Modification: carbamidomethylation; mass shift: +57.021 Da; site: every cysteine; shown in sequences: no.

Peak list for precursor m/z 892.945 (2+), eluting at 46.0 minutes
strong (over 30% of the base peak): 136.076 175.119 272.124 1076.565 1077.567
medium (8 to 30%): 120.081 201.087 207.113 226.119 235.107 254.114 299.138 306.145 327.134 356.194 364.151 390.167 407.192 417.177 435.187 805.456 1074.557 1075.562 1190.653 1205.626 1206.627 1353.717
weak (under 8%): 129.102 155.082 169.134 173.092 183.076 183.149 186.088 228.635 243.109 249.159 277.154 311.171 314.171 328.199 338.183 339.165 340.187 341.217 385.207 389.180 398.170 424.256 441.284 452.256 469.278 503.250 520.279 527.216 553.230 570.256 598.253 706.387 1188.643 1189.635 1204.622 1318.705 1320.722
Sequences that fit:
1. EAAYYLPGDVFAALER [secure]
Chemical formula: C83H121N19O25
Theoretical neutral mass: 1783.8781 Da
Explained intensity: 43%
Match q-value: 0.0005
Annotation:
120.08  F immonium
136.08  Y immonium
173.09  a2
175.12  y1
183.08  b2-H2O
201.09  b2
254.11  b3-H2O
272.12  b3
306.15  internal AAY
314.17  internal ALE
385.21  internal AALE
398.17  internal AYY
407.19  a4
417.18  b4-H2O
435.19  b4
570.26  a5
598.25  b5
706.39  y6
805.46  y7
1074.56  y10

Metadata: Protease for the digest: trypsin. How were the spectra acquired? On Q Exactive HF, using HCD.